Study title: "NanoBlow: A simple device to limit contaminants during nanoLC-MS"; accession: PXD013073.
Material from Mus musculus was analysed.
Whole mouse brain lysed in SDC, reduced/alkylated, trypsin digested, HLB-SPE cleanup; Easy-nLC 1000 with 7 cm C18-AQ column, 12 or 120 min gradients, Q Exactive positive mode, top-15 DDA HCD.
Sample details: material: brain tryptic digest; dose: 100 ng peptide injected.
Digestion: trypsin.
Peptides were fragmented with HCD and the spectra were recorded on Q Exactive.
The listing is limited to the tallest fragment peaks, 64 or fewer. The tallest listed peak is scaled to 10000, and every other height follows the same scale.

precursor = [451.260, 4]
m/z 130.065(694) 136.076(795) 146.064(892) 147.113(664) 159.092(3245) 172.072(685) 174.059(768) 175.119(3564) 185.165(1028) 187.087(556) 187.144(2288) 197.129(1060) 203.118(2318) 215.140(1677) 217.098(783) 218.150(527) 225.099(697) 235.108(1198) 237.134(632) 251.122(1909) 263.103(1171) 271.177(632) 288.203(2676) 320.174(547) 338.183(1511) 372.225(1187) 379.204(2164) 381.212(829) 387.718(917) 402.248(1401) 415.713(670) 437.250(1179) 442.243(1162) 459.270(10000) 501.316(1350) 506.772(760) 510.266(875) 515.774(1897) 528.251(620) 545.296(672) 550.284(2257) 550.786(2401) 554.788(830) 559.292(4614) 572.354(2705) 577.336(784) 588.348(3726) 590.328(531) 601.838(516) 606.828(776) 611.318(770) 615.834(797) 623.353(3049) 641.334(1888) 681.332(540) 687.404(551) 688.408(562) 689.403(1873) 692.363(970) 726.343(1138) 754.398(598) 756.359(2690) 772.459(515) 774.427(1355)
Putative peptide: LSHVISQHQSLLGNIR [0.98]
Modified residues: none; Elemental formula: C78H132N26O23; Theoretical neutral mass: 1800.9959 Da; Share of listed intensity explained: 44%; Bonds covered: 9 of 15; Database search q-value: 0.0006; Protein's organism: Mus musculus; Cleavage: one end was not made by the enzyme
Interpreted peaks: 172.072: GN internal, 175.119: y1, 225.099: SH internal, 237.134: HV internal, 271.177: y2-NH3, 288.203: y2, 320.174: b3-H2O, 338.183: b3, 402.248: y3, 437.250: b4, 442.243: y4-NH3, 459.270: y4, 506.772: b9-H2O++, 515.774: b9++, 550.284: b10-H2O++, 550.786: b10-NH3++, 559.292: b10++, 572.354: y5, 606.828: b11-H2O++, 615.834: b11++, 772.459: y7